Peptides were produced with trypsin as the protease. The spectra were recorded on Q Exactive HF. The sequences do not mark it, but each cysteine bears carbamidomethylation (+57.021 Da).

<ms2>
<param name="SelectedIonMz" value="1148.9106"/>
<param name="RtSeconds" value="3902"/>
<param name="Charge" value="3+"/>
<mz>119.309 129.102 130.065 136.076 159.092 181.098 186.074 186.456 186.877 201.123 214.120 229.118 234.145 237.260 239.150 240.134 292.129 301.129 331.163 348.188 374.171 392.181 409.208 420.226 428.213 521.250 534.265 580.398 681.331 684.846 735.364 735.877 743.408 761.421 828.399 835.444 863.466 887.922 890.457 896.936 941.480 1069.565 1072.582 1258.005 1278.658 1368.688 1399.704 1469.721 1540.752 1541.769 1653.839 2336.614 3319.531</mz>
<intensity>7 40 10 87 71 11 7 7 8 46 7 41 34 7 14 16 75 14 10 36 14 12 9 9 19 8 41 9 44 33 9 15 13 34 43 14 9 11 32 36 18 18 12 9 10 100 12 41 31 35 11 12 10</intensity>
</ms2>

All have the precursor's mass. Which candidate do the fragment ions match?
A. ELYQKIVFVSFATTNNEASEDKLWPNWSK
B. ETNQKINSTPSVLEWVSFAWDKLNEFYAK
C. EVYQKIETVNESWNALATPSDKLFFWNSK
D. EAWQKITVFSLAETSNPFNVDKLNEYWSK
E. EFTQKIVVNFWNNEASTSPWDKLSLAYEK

C

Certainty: confident
Marked peaks: 129.102 = y1-H2O, 136.076 = immonium Y, 159.092 = immonium W, 201.123 = a2, 214.120 = VN internal, 229.118 = b2, 234.145 = y2, 292.129 = YQ internal, 301.129 = WN internal, 331.163 = y3-NH3, 348.188 = y3, 374.171 = b3-H2O, 392.181 = b3, 428.213 = PSDK internal, 534.265 = y4, 681.331 = y5, 684.846 = y11++, 735.364 = y12++, 743.408 = b6-H2O, 761.421 = b6, 828.399 = y6, 887.922 = b15-NH3++, 890.457 = b7, 941.480 = y7, 1069.565 = y8, 1072.582 = b9-H2O, 1368.688 = y11, 1469.721 = y12, 1540.752 = y13, 1653.839 = y14